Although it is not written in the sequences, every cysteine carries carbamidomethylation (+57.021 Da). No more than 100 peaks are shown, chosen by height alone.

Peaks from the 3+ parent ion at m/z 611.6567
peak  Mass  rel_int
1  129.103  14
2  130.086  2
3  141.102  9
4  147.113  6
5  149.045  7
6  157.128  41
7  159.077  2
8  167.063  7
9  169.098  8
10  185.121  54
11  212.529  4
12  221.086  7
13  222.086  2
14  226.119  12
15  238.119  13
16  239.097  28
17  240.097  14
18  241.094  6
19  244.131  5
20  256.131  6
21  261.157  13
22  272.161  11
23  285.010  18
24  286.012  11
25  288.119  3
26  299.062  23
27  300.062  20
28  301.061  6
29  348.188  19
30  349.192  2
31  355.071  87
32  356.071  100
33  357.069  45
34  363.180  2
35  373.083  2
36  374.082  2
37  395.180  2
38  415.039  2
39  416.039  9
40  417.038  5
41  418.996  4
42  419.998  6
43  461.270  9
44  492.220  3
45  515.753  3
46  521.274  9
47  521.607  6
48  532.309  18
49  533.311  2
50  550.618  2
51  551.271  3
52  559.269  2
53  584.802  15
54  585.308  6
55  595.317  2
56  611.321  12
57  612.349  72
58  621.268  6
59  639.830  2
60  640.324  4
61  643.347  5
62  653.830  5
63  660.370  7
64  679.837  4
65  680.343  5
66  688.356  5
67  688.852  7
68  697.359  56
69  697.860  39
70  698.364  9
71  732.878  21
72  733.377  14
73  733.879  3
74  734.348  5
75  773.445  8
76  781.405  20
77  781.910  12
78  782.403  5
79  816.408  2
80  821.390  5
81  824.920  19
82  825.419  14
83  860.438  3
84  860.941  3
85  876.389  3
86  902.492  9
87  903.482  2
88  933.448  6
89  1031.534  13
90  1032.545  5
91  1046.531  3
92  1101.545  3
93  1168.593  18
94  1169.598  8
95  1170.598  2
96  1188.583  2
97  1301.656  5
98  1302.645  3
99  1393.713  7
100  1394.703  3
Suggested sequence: LASPAPQHEEIQALSNK, near certain
Formula: C79H129N23O27 | Calculated monoisotopic mass: 1831.9428 Da | Error: +3.0 ppm | Share of listed intensity explained: 41% | Organism: Brucella abortus | Measured neutral mass: 1831.948 Da
Ion assignments:
m/z 129.103: y1-H2O+
m/z 130.086: y1-NH3+
m/z 147.113: y1+
m/z 238.119: int(ASP-H2O)
m/z 244.131: y2-NH3+
m/z 256.131: int(ASP)
m/z 261.157: y2+
m/z 272.161: b3+
m/z 348.188: y3+
m/z 349.192: y3+ 13C
m/z 363.180: int(PQH)
m/z 461.270: y4+
m/z 492.220: int(PQHE)
m/z 521.274: y14+++
m/z 521.607: y14+++ 13C
m/z 532.309: y5+
m/z 533.311: y5+ 13C
m/z 584.802: y10++
m/z 585.308: y10++ 13C
m/z 621.268: int(PQHEE)
m/z 639.830: y11-H2O++
m/z 640.324: y11-NH3++
m/z 643.347: y6-NH3+
m/z 660.370: y6+
m/z 688.356: y12-H2O++
m/z 688.852: y12-NH3++
m/z 697.359: y12++
m/z 697.860: y12++ 13C
m/z 698.364: y12++ 13C2
m/z 732.878: y13++
m/z 733.377: y13++ 13C
m/z 733.879: y13++ 13C2
m/z 734.348: int(PQHEEI)
m/z 773.445: y7+
m/z 781.405: y14++
m/z 781.910: y14++ 13C
m/z 816.408: y15-NH3++
m/z 824.920: y15++
m/z 825.419: y15++ 13C
m/z 860.438: y16++
m/z 860.941: y16++ 13C
m/z 902.492: y8+
m/z 1031.534: y9+
m/z 1032.545: y9+ 13C
m/z 1168.593: y10+
m/z 1169.598: y10+ 13C
m/z 1170.598: y10+ 13C2
m/z 1301.656: b12+
m/z 1393.713: y12+

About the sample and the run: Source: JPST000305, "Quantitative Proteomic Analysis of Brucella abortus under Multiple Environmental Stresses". The analysed material came from Brucella abortus. The proteins underwent trypsin digestion. The measurements were made on Q Exactive.